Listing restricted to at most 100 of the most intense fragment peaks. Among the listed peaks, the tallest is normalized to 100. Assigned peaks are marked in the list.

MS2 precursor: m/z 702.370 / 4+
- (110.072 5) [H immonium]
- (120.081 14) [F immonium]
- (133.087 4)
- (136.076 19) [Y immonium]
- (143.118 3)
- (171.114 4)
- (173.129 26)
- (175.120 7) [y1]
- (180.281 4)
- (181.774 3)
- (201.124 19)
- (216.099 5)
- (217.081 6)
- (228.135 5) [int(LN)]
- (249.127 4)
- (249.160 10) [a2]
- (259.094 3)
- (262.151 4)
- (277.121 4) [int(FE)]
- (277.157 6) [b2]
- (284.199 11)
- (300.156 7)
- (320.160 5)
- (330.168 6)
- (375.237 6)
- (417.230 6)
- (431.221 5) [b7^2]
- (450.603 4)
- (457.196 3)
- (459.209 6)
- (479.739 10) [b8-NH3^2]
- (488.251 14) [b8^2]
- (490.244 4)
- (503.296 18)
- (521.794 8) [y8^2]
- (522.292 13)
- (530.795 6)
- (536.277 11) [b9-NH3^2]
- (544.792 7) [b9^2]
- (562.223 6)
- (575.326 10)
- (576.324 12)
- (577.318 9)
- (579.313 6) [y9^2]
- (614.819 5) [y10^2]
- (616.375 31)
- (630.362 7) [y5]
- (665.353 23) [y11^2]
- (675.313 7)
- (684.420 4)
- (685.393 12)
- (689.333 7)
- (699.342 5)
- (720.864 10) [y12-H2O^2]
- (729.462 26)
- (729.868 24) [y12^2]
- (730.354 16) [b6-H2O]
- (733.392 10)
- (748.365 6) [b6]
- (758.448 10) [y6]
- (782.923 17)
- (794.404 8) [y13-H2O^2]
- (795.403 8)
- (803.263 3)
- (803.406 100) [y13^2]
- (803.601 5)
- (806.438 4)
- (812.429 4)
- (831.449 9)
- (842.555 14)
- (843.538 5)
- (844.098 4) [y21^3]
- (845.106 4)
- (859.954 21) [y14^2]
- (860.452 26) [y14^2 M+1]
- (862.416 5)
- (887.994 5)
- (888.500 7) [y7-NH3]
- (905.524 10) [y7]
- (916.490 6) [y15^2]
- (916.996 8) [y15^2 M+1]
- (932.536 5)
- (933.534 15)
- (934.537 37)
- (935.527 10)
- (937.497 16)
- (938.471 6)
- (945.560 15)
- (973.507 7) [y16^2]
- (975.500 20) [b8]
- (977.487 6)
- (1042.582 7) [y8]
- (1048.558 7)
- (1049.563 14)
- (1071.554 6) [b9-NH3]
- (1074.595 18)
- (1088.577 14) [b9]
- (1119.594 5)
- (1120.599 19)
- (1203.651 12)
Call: YLNKNDINLIFETADHFKEVINR
Confidence: 0.99
Modified residues: none
Formula: C127H196N34O38
Matched intensity: 45%
Cleavages seen: 15 of 22
From protein: Aspartate carbamoyltransferase (pyrB, F0RGI6)
Position in protein: 14-36
Species: Cellulophaga lytica
Precursor neutral mass: 2805.451 Da
Residues whose order the peaks leave open: Y1-L2, N3-D6, E19-N22

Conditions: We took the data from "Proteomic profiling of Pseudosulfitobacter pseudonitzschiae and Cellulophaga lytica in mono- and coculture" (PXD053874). Species in the dataset: Cellulophaga lytica and Pseudosulfitobacter pseudonitzschiae. Experimental condition: material: cells from agar colonies; medium: RMAR agar (1.2% agar). Enzyme: trypsin. Mass spectrometer: Orbitrap Exploris 480. Fragmentation method: HCD.